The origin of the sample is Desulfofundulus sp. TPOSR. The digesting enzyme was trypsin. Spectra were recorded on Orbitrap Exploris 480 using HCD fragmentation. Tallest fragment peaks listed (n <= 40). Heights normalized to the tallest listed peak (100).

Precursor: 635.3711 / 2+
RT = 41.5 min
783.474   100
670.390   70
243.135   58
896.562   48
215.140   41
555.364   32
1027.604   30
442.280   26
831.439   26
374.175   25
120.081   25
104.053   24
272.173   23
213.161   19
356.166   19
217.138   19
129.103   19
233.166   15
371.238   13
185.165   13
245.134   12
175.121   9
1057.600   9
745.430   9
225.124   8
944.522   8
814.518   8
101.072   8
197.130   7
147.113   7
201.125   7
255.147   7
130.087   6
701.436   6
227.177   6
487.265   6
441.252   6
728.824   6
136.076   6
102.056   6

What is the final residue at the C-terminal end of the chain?
Arginine, R.

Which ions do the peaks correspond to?
175.12 (y1) | 272.17 (y2) | 371.24 (y3) | 442.28 (y4) | 555.36 (y5) | 670.39 (y6) | 783.47 (y7) | 896.56 (y8) | 1027.60 (y9) | 243.14 (b2) | 374.18 (b3) | 487.27 (b4) | 255.15 (y2-NH3) | 225.12 (b2-H2O) | 356.17 (b3-H2O) | 102.06 (a1) | 215.14 (a2) | 197.13 (internal-VP) | 217.14 (internal-LM-CO) | 227.18 (internal-II) | 245.13 (internal-LM) | 104.05 (M immonium)

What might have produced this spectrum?
- ELMIIDIAVPR [0.99]

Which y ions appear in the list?
y1, y2, y3, y4, y5, y6, y7, y8 and y9.

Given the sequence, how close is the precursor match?
From the calculated m/z, 635.3654, an error of +9.0 ppm follows.